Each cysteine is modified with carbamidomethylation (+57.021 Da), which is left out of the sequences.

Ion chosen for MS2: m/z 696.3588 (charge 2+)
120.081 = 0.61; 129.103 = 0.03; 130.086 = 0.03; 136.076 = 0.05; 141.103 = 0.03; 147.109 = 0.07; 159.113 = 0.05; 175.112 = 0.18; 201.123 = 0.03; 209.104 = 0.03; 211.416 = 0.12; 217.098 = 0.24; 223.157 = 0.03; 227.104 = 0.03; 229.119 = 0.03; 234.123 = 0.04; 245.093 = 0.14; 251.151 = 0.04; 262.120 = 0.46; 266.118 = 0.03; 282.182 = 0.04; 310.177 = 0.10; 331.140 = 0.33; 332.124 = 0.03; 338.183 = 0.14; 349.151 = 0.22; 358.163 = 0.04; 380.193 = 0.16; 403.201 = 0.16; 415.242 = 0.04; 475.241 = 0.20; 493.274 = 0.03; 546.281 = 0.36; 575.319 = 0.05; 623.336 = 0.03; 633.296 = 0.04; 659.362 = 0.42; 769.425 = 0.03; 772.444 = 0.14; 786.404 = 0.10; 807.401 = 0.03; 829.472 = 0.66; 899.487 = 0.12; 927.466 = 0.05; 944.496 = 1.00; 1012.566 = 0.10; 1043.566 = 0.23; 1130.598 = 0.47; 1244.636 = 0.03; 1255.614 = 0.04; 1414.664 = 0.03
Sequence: FNSVDGLLAHYR (confident)
Elemental formula: C63H94N18O18
Monoisotopic mass: 1390.6993 Da
Backbone bonds with an ion: 10 of 11
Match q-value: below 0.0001
Taxon: Brucella abortus
Precursor neutral mass: 1390.703 Da
Labelled peaks:
120.081 = 0.61 <imm(F)>; 129.103 = 0.03 <unassigned>; 130.086 = 0.03 <unassigned>; 136.076 = 0.05 <imm(Y)>; 141.103 = 0.03 <unassigned>; 147.109 = 0.07 <unassigned>; 159.113 = 0.05 <unassigned>; 175.112 = 0.18 <unassigned>; 201.123 = 0.03 <unassigned>; 209.104 = 0.03 <internal-AH>; 211.416 = 0.12 <unassigned>; 217.098 = 0.24 <unassigned>; 223.157 = 0.03 <unassigned>; 227.104 = 0.03 <unassigned>; 229.119 = 0.03 <unassigned>; 234.123 = 0.04 <a2>; 245.093 = 0.14 <b2-NH3>; 251.151 = 0.04 <unassigned>; 262.120 = 0.46 <b2>; 266.118 = 0.03 <unassigned>; 282.182 = 0.04 <unassigned>; 310.177 = 0.10 <unassigned>; 331.140 = 0.33 <b3-H2O>; 332.124 = 0.03 <b3-NH3>; 338.183 = 0.14 <y2>; 349.151 = 0.22 <b3>; 358.163 = 0.04 <unassigned>; 380.193 = 0.16 <unassigned>; 403.201 = 0.16 <unassigned>; 415.242 = 0.04 <y7²⁺>; 475.241 = 0.20 <y3>; 493.274 = 0.03 <unassigned>; 546.281 = 0.36 <y4>; 575.319 = 0.05 <unassigned>; 623.336 = 0.03 <unassigned>; 633.296 = 0.04 <unassigned>; 659.362 = 0.42 <y5>; 769.425 = 0.03 <unassigned>; 772.444 = 0.14 <y6>; 786.404 = 0.10 <unassigned>; 807.401 = 0.03 <unassigned>; 829.472 = 0.66 <y7>; 899.487 = 0.12 <unassigned>; 927.466 = 0.05 <y8-NH3>; 944.496 = 1.00 <y8>; 1012.566 = 0.10 <unassigned>; 1043.566 = 0.23 <y9>; 1130.598 = 0.47 <y10>; 1244.636 = 0.03 <y11>; 1255.614 = 0.04 <unassigned>; 1414.664 = 0.03 <unassigned>
Probable co-eluting peptide: IEHLLYLAEYK, 2+, precursor 696.38. Ions: y2 310.177, b3 380.193, b4 493.274, b6 769.425, y6 786.404, y7 899.487

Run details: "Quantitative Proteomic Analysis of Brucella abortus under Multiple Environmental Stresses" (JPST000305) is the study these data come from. The biological material was derived from Brucella abortus. Sample conditions: strain: 104-M; material: cells. The sample was digested using trypsin. Instrument of acquisition: Q Exactive.